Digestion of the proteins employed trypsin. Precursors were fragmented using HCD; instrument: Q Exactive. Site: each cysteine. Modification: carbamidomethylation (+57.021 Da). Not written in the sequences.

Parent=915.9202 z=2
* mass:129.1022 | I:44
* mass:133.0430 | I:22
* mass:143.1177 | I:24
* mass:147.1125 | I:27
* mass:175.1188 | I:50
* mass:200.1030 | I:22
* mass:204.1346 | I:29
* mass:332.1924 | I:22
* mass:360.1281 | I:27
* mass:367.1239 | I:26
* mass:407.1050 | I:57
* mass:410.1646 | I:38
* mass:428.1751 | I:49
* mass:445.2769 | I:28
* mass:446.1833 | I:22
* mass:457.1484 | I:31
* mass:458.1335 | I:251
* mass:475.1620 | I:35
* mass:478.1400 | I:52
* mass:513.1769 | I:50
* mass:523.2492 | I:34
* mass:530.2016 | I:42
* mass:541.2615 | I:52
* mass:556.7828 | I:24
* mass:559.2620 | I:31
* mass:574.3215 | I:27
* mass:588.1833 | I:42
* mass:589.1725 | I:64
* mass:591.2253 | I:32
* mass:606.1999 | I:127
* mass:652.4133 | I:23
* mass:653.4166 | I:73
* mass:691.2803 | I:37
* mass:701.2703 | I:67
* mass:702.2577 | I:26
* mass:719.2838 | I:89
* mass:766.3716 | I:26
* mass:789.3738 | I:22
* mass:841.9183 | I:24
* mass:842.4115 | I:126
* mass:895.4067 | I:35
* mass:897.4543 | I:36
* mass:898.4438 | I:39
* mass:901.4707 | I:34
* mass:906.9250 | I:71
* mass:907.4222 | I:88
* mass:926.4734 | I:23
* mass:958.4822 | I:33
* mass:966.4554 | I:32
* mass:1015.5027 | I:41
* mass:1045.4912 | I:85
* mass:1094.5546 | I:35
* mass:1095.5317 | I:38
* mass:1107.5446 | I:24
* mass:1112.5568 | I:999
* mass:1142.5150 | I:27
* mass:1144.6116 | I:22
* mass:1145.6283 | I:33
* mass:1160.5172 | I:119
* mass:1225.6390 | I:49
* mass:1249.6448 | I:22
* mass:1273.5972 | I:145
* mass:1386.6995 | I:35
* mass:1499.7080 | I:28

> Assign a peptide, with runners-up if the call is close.
QACDMIPGGPTENLEAK, very high, 99%

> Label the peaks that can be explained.
mz,ion
129.10,y1-H2O
133.04,imm C(cam)
147.11,y1
200.10,b2
407.11,int CDM
457.15,b4-H2O
458.13,b4-NH3
475.16,b4
478.14,int ACDM
556.78,y11^2
574.32,y5
588.18,b5-H2O
589.17,b5-NH3
606.20,b5
701.27,b6-H2O
702.26,b6-NH3
719.28,b6
958.48,y9
1015.50,y10
1094.55,y11-H2O
1095.53,y11-NH3
1112.56,y11
1225.64,y12

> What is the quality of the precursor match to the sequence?
m/z calculated: 915.9217. Resulting error: -1.6 ppm.